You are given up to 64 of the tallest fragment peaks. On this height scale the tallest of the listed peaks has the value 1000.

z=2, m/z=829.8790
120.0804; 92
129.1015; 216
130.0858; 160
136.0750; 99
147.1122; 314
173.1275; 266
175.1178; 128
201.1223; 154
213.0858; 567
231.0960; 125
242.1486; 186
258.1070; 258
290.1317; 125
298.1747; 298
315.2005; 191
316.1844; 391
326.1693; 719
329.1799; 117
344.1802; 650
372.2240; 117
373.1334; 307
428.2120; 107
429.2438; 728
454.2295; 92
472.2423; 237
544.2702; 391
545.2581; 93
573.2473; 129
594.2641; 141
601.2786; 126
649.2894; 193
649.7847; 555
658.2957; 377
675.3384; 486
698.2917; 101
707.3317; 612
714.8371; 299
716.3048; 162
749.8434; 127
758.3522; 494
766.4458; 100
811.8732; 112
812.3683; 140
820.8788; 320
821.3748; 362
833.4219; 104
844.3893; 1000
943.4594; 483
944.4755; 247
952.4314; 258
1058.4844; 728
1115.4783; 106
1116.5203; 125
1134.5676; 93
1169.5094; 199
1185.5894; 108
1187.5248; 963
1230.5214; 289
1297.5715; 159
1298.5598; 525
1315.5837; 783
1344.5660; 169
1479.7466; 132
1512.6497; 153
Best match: (ac)-TSIQEDVHYDGGPAK
Confidence: 0.90
Alternative assignments: none found
Modifications: acetylation on the N-terminus
Formula: C71H107N19O27
Calculated monoisotopic mass: 1657.7584 Da
Precursor error: -9.0 ppm
Matched intensity: 86%
Bonds covered: 13 of 14
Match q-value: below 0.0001
Order taken from the database: P13-A14
Fragment assignments: 147.1122 y1 +K, 315.2005 y3 +PA, 372.2240 y4 +G, 429.2438 y5 +G, 544.2702 y6 +D, 707.3317 y7 +Y, 844.3893 y8 +H, 943.4594 y9 +V, 1058.4844 y10 +D, 1187.5248 y11 +E, 594.2641 y11^2+, 1315.5837 y12 +Q, 658.2957 y12^2+, 714.8371 y13^2+ +I, 758.3522 y14^2+ +S, 231.0960 b2 +(ac)-TS, 344.1802 b3 +I, 472.2423 b4 +Q, 601.2786 b5 +E, 716.3048 b6 +D, 952.4314 b8 +VH, 1230.5214 b10 +YD, 1344.5660 b12 +GG, 1512.6497 b14 +PA, 129.1015 y1-H2O, 130.0858 y1-NH3, 201.1223 y2-NH3, 298.1747 y3-NH3, 1169.5094 y11-H2O, 1297.5715 y12-H2O, 1298.5598 y12-NH3, 649.2894 y12-H2O^2+, 649.7847 y12-NH3^2+, 749.8434 y14-NH3^2+, 213.0858 b2-H2O, 326.1693 b3-H2O, 454.2295 b4-H2O, 698.2917 b6-H2O, 316.1844 a3, 820.8788 precursor-H2O^2+, 821.3748 precursor-NH3^2+, 242.1486 int IQ, 258.1070 int QE, 329.1799 int SIQ, 373.1334 int QED, 136.0750 imm Y

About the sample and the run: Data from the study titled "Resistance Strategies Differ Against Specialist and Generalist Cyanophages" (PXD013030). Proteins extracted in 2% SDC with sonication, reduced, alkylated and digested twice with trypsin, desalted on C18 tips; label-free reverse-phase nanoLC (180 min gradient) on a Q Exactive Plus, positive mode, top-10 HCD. Proteolytic enzyme: trypsin. Fragmentation type: HCD.